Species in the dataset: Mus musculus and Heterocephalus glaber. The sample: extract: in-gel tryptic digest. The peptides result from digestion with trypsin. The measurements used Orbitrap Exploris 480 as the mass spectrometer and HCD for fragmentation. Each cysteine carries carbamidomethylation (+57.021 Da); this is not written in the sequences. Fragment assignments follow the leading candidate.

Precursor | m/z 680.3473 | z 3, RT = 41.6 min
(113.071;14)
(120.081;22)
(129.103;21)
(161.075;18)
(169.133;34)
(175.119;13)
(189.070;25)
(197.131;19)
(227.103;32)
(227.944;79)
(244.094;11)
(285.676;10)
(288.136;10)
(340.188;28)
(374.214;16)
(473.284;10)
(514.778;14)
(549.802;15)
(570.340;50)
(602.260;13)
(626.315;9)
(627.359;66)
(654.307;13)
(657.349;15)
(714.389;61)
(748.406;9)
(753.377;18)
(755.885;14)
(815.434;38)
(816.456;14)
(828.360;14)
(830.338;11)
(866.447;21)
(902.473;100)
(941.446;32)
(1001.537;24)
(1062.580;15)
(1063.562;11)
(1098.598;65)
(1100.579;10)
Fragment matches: 902.473 [y10]; 627.359 [y7]; 1098.598 [y12]; 714.389 [y8]; 570.340 [y6]; 815.434 [y9]; 169.133 [PV-CO internal]; 941.446 [b10]; 227.103 [PE internal]; 340.188 [PEL internal]; 189.070 [b2]; 1001.537 [y11]; 197.131 [PV internal]; 161.075 [a2]; 374.214 [y4]; 549.802 [y12²⁺]; 828.360 [b9]; 602.260 [b7]; 175.119 [y1]; 244.094 [N[Deamidated]GA internal]; 288.136 [b3]; 285.676 [y6²⁺]; 473.284 [y5]
Likeliest peptide: GMVN[Deamidated]GAAPELPVSTSGPVAGAR
Posterior probability: 0.95
Alternative assignments: none found
Mods: deamidation on N4
Elemental formula: C86H143N25O30S
Share of listed intensity explained: 69%
Bond coverage: 14 of 21
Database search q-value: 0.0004
Order taken from the database: G1-M2, N4-A7, P8-E9, A19-A21